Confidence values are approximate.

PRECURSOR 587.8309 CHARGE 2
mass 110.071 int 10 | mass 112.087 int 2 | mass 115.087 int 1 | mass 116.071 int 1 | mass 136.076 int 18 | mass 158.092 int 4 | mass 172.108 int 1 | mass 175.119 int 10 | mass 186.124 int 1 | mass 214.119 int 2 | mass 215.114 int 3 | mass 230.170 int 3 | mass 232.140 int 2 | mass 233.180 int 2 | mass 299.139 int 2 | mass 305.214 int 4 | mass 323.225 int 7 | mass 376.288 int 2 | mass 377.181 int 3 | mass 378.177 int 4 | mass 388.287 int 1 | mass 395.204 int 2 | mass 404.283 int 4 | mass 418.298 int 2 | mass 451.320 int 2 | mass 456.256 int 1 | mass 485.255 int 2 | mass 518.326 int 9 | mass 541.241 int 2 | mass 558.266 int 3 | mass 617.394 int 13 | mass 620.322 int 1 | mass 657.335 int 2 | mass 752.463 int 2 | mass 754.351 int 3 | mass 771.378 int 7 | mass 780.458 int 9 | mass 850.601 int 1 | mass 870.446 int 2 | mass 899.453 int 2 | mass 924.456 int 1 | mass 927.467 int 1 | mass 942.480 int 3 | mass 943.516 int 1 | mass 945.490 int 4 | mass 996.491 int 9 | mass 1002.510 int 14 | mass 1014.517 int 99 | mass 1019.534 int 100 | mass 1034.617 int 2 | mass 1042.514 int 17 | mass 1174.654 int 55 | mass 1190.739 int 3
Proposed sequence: [+304.2071]-VNVYYGR
Posterior probability: 99%
Mods: a TMTpro tag on the N-terminus
Chemical formula: C48[13C]7H84N12[15N]2O14
Calculated mass: 1173.6467 Da
Backbone bonds with an ion: 6 of 6
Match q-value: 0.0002
Source protein: Synaptotagmin-11 (Syt11, O08835)
Residues: 333-339
Species: Rattus norvegicus
Order not fixed by the main ion series: none
Fragment assignments:
| m/z | ion |
|---|---|
| 112.087 | imm(R-NH3) |
| 136.076 | imm(Y) |
| 158.092 | y(1)-NH3 |
| 175.119 | y(1) |
| 215.114 | y(2)-NH3 |
| 232.140 | y(2) |
| 305.214 | tag ion |
| 376.288 | a(1) |
| 377.181 | internal NVY |
| 378.177 | y(3)-NH3 |
| 395.204 | y(3) |
| 404.283 | b(1) |
| 518.326 | b(2) |
| 541.241 | y(4)-NH3 |
| 558.266 | y(4) |
| 617.394 | b(3) |
| 657.335 | y(5) |
| 752.463 | a(4) |
| 754.351 | y(6)-NH3 |
| 771.378 | y(6) |
| 780.458 | b(4) |
| 943.516 | b(5) |
| 1174.654 | precursor |

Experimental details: Sample origin: Rattus norvegicus. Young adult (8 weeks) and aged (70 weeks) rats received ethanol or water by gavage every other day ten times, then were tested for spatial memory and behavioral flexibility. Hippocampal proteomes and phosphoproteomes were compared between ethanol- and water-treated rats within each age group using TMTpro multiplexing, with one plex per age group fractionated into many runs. Recorded for this sample: material: hippocampus; time: young adult (8 weeks old at start); tmt mix: ethanol gavage and water gavage rats; fraction: 8. The proteins underwent trypsin digestion. The instrument used was Q Exactive HF.